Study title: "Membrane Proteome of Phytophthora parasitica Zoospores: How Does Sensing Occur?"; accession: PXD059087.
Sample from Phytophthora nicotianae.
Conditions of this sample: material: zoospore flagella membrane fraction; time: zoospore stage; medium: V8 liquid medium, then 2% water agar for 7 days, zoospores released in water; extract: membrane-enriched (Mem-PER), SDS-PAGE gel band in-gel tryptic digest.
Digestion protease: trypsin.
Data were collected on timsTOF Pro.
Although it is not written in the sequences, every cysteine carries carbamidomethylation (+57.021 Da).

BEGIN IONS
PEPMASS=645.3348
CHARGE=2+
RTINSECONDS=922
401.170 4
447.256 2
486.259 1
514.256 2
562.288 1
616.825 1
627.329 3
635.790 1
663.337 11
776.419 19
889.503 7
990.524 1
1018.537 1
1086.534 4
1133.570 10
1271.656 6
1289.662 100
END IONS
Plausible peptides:
  GVDEILTDKDGK | 99%
Mods: none | Elemental formula: C54H92N14O22 | Theoretical neutral mass: 1288.6511 Da | Matched intensity: 95% | Precursor neutral mass: 1288.655 Da | Residues whose order the peaks leave open: G11-K12
Peak annotations: {"y4": 447.256, "y5": 562.288, "y6": 663.337, "y7": 776.419, "y8": 889.503, "y9": 1018.537, "y10": 1133.570, "y11(2+)": 616.825, "b4": 401.170, "b5": 514.256, "b6": 627.329, "b9(2+)": 486.259, "b10": 1086.534, "prec": 1289.662}